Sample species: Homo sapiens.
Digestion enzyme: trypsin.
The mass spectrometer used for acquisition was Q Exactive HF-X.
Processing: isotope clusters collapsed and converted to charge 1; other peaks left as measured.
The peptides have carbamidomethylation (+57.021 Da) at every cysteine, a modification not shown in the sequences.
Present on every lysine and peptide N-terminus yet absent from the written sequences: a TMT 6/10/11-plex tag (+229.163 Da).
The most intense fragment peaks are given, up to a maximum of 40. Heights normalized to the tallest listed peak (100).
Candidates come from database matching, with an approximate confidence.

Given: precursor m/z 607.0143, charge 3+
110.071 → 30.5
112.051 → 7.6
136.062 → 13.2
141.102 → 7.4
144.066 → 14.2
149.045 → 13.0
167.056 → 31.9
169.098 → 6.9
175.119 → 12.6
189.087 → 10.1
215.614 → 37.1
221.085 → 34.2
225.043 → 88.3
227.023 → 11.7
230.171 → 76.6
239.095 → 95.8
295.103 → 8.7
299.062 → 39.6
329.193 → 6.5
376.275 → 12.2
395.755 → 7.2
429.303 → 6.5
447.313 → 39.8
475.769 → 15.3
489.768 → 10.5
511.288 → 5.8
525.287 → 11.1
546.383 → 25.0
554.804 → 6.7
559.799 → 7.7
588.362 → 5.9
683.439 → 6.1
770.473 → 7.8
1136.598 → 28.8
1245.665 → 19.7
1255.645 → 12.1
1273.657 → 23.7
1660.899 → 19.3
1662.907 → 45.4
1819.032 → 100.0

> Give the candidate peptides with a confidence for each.
KCACASHVAK (0.99)

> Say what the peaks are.
m/z 376.275: y1
m/z 447.313: y2
m/z 546.383: y3
m/z 683.439: y4
m/z 770.473: y5
m/z 489.768: b4^2
m/z 525.287: b5^2
m/z 1136.598: b6
m/z 1273.657: b7
m/z 429.303: y2-H2O
m/z 559.799: b6-H2O^2
m/z 1255.645: b7-H2O
m/z 1245.665: a7
m/z 1819.032: parent
m/z 110.071: imm(H)
m/z 230.171: intact tag

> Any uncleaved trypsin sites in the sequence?
1 found, after K1.